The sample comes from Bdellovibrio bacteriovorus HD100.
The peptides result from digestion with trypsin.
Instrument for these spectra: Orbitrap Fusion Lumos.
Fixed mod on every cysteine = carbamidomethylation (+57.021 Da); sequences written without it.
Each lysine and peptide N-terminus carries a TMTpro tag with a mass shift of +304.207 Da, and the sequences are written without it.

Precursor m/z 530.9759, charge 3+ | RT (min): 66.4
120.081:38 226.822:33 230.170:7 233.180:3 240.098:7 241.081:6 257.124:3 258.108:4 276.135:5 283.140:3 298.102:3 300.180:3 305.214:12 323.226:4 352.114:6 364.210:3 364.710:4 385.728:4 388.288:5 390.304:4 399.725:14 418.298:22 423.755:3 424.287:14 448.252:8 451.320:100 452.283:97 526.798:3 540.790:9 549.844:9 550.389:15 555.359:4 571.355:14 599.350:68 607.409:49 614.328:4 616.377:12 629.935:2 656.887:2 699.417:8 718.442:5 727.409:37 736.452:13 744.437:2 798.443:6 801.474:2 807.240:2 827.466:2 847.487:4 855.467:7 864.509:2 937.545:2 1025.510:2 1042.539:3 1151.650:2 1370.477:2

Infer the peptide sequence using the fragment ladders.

The precursor has m/z 530.9759 and charge 3+, which gives a neutral mass of 1589.906 Da.

y fragments, read from the C-terminus, starting with one water and one proton (19.018):
y1 451.320: +432.302 = K(+304.21)
y2 550.389: +99.069 = V
y3 607.409: +57.020 = G
y4 736.452: +129.043 = E
y5 864.509: +128.057 = Q
Intact peptide (MH+) less the final y ion: 726.40 = an unassigned stretch

Stepping through the b ions from the N-terminus, beginning from a proton (1.007):
b1 452.283: +451.276 = F with the terminal +304.21
b2 599.350: +147.067 = F
b3 727.409: +128.059 = Q
b4 855.467: +128.058 = Q

Match: FFQQEGVK, calculated mass 1589.906 Da.

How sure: 99%
Explained peaks: immonium F = 120.081, internal QE-H2O = 240.098, internal QQ = 257.124, internal QE = 258.108, internal FQ = 276.135, cleaved tag = 305.214, y5-H2O++ = 423.755, a1 = 424.287, y1 = 451.320, b1 = 452.283, y2 = 550.389, a2 = 571.355, b2 = 599.350, y3 = 607.409, a3 = 699.417, y4-H2O = 718.442, b3 = 727.409, y4 = 736.452, y5-NH3 = 847.487, b4 = 855.467, y5 = 864.509